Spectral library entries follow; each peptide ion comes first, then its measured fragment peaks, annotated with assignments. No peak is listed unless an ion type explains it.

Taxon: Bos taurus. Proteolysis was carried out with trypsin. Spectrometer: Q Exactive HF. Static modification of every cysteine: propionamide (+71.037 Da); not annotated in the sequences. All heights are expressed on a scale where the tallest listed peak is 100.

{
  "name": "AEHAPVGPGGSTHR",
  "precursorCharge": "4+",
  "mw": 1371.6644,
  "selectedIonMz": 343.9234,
  "data": [[102.056, 23, "imm E"], [110.071, 56, "imm H"], [112.087, 17, "imm R-NH3"], [173.093, 12, "a2"], [175.119, 100, "y1"], [212.104, 18, "int GPG"], [237.790, 46, "y7 3+"], [253.621, 21, "b5 2+"], [256.795, 13, "y8 3+"], [307.654, 29, "y6 2+"], [312.176, 19, "y2"], [320.135, 14, "b3-H2O"], [338.147, 30, "b3"], [356.181, 62, "y7 2+"], [384.691, 21, "y8 2+"], [409.182, 44, "b4"], [413.226, 14, "y3"], [557.278, 21, "y5"], [614.301, 84, "y6"]]
}
Confidence in the match: very high, 99%

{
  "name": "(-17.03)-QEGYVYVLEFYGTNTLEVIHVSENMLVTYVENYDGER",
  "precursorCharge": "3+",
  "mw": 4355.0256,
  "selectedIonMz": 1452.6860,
  "data": [[361.182, 40, "y3"], [433.171, 39, "y7-NH3 2+"], [461.166, 49, "b4"], [476.207, 6, "y4"], [505.266, 7, "int YVLE"], [532.240, 31, "a5"], [560.234, 100, "b5"], [639.266, 3, "y5"], [695.298, 6, "a6"], [723.296, 71, "b6"], [753.314, 14, "y6"], [794.366, 5, "a7"], [822.364, 46, "b7"], [882.354, 17, "y7"], [935.438, 12, "b8"], [981.427, 16, "y8"], [1064.505, 11, "b9"], [1077.993, 5, "y18 2+"], [1144.490, 18, "y9"], [1211.572, 4, "b10"], [1245.536, 41, "y10"], [1248.581, 4, "y21 2+"], [1344.602, 22, "y11"], [1457.687, 8, "y12"], [1491.708, 12, "y26 2+"], [1492.206, 24, "y26 2+ iso1"], [1564.740, 3, "y27-NH3 2+"], [1573.226, 9, "y27 2+"], [1573.732, 22, "y27 2+ iso1"], [1646.756, 8, "b14"], [1702.770, 9, "y14"], [1711.275, 6, "y29 2+"], [1758.813, 4, "y30-H2O 2+"], [1767.822, 8, "y30 2+"], [1768.328, 22, "y30 2+ iso1"], [1817.371, 4, "y31 2+"], [1918.859, 17, "y16"], [2017.930, 6, "y17"], [2154.952, 11, "y18"], [2268.092, 4, "y19"], [2269.103, 6, "y19 iso1"]]
}
Confidence in the match: very high, 99%

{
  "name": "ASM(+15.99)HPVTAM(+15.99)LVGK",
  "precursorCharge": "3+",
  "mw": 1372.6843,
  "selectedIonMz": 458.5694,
  "data": [[110.071, 74, "imm H"], [129.102, 100, "y1-H2O"], [130.087, 14, "y1-NH3"], [131.081, 41, "a2"], [147.113, 50, "y1"], [159.076, 36, "b2"], [186.123, 16, "y2-H2O"], [204.134, 72, "y2"], [303.202, 31, "y3"], [361.670, 13, "b7-H2O 2+"], [372.133, 24, "int SM(+15.99)H"], [416.288, 21, "y4"], [443.172, 12, "b4"], [499.322, 16, "y5-CH4SO"], [502.796, 14, "y10-CH4SO 2+"], [534.796, 14, "y10 2+"], [563.323, 23, "y5"], [576.319, 14, "y11-CH4SO 2+"], [608.318, 13, "y11 2+"], [619.831, 25, "y12-CH4SO 2+"], [634.356, 11, "y6"], [639.292, 12, "b6"], [651.832, 15, "y12 2+"], [671.409, 23, "y7-CH4SO"], [735.401, 26, "y7"], [867.527, 28, "y9-CH4SO"], [931.528, 44, "y9"]]
}
Confidence in the match: very high, 99%